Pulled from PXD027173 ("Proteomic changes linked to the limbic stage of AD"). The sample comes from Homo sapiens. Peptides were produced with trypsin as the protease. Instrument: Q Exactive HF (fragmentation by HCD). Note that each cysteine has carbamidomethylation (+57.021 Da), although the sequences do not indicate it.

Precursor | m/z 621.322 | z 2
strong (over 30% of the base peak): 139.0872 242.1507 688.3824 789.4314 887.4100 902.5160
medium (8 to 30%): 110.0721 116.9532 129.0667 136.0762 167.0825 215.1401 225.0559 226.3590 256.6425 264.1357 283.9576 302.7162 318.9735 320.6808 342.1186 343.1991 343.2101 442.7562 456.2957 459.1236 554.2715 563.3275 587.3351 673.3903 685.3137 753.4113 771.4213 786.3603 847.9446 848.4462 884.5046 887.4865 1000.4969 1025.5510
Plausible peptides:
* GAILTTMLVS[Phospho]R - 0.99
Modifications: phosphorylation on S10
Backbone bonds with an ion: 7 of 10
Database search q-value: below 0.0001
From protein: Calcium/calmodulin-dependent protein kinase type II subunit gamma (CAMK2G, Q13555)
Protein's organism: Homo sapiens
Measured neutral mass: 1240.629 Da
Order taken from the database: G1-A2, L8-V9, S10-R11
Fragment annotation:
- y7-H3PO4, 789.43
- b3, 242.15
- y8-H3PO4, 902.52
- y7, 887.41
- y5-H3PO4, 587.34
- y6, 786.36
- y3-H3PO4, 343.21
- y8, 1000.50
- y4, 554.27
- y2, 342.12
- y4-H3PO4, 456.30
- b2, 129.07
- internal LT, 215.14
- y5, 685.31